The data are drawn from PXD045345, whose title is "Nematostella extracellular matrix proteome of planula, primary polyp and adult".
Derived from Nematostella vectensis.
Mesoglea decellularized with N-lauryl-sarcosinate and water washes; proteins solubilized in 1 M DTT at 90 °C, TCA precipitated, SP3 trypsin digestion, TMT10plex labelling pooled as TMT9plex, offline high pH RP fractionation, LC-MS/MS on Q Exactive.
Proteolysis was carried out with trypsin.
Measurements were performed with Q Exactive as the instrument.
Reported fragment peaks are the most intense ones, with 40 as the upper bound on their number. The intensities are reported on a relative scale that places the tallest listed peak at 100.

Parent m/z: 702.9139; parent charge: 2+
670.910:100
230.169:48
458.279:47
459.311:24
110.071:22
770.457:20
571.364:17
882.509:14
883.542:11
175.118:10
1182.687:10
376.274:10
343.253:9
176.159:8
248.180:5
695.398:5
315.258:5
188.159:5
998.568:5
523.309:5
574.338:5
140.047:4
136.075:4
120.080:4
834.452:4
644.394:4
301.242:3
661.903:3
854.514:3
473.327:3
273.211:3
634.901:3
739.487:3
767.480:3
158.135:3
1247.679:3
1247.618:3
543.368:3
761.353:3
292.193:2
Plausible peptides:
- [+229.1629]-LDLPVDM[+15.9949]K[+229.1629]: confident, 99%
Chemical formula: C57[13C]8H111N11[15N]2O18S
Precursor mass error: +2.3 ppm
Share of listed intensity explained: 75%
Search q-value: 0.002
Measured neutral mass: 1403.813 Da
Residues whose order the peaks leave open: P4-V5
Annotated peaks: 670.910 -> p-CH4SO 2+, 230.169 -> whole tag, 458.279 -> b2, 459.311 -> y2-CH4SO, 770.457 -> y5-CH4SO, 571.364 -> b3, 882.509 -> b6, 883.542 -> y6-CH4SO, 376.274 -> y1, 343.253 -> b1, 315.258 -> a1, 998.568 -> y7-CH4SO, 523.309 -> y2, 574.338 -> y3-CH4SO, 834.452 -> y5, 854.514 -> a6, 739.487 -> a5, 767.480 -> b5, 543.368 -> a3